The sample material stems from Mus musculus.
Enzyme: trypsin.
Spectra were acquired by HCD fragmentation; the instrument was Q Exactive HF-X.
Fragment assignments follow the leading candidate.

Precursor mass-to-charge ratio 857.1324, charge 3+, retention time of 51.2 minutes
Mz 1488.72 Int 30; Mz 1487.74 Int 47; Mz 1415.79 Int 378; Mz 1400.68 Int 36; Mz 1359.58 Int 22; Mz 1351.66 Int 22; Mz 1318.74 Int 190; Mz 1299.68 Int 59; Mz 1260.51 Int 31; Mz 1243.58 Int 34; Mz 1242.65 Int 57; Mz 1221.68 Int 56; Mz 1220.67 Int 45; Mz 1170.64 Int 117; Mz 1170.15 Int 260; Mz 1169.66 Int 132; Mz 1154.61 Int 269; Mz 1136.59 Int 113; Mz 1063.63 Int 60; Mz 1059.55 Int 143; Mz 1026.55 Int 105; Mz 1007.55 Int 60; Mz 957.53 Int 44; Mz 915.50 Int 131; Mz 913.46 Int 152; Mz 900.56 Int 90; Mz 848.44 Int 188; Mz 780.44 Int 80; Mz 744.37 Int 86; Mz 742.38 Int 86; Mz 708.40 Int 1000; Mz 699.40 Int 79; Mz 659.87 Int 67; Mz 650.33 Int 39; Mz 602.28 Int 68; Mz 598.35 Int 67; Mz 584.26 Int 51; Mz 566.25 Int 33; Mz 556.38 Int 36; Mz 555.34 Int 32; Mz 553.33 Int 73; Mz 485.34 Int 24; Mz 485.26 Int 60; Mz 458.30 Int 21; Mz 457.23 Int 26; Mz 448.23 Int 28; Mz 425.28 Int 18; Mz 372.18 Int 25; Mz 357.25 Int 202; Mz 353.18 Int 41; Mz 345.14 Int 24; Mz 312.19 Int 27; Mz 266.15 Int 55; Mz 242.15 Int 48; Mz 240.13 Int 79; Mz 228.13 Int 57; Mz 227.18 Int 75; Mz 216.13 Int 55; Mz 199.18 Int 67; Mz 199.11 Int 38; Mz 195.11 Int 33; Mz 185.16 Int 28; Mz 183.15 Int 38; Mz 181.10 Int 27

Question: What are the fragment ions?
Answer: 357.25 -> y3, 485.34 -> y4, 556.38 -> y5, 900.56 -> y9, 1063.63 -> y10, 1221.68 -> y12, 1318.74 -> y13, 659.87 -> y13++, 1415.79 -> y14, 708.40 -> y14++, 1220.67 -> y23++, 602.28 -> b5, 913.46 -> b8, 457.23 -> b8++, 1026.55 -> b9, 1154.61 -> b10, 699.40 -> y14-H2O++, 240.13 -> b2-H2O, 584.26 -> b5-H2O, 448.23 -> b8-H2O++, 1136.59 -> b10-H2O, 181.10 -> int TP-H2O, 195.11 -> int PP, 199.11 -> int TP, 199.18 -> int IL-CO, 227.18 -> int IL, 242.15 -> int LQ, 266.15 -> int PPA, 312.19 -> int PTI, 345.14 -> int ENT, 353.18 -> int PPAS, 425.28 -> int PTIL, 553.33 -> int PTILQ

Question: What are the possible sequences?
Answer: EKENTPTILQPPASYSGTVAKPLK
P(correct): 0.99
Lower-ranked matches: none

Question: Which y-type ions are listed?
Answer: y3, y4, y5, y9, y10, y12, y13, y14 and y23.